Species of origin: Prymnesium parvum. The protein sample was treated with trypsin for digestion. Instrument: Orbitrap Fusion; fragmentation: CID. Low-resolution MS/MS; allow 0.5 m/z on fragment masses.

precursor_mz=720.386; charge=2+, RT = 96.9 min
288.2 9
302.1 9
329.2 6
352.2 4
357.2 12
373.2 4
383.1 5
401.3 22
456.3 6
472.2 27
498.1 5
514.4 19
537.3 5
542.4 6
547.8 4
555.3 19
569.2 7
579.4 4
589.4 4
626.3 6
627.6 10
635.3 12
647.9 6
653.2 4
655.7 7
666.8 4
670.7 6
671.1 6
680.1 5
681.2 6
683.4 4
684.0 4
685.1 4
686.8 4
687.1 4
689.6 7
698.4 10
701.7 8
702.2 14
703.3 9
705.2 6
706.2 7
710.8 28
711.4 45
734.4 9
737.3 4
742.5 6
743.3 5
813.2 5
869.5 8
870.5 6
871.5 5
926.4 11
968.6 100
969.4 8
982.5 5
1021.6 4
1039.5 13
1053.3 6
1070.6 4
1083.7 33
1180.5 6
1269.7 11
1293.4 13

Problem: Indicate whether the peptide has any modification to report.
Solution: No modification to report.

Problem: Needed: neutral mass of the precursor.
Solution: 1438.757 Da. Working: subtract the proton mass 1.00728 from the m/z, then multiply by 2.

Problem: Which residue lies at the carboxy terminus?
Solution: Arginine [R].

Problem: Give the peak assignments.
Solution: 288.2 y2; 329.2 a4; 357.2 b4; 401.3 y3; 472.2 b5; 514.4 y4; 542.4 y9^2+; 569.2 b6; 627.6 y5; 635.3 y11^2+; 671.1 y12^2+; 698.4 b7; 711.4 precursor-H2O^2+; 742.5 y6; 926.4 b9; 968.6 y8; 969.4 y8 13C; 1021.6 b10-H2O; 1039.5 b10; 1083.7 y9; 1269.7 y11

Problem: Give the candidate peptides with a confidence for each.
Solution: VAGEDPEDIILLR [0.99]

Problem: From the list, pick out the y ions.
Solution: y2, y3, y4, y5, y6, y8, y9, y11 and y12.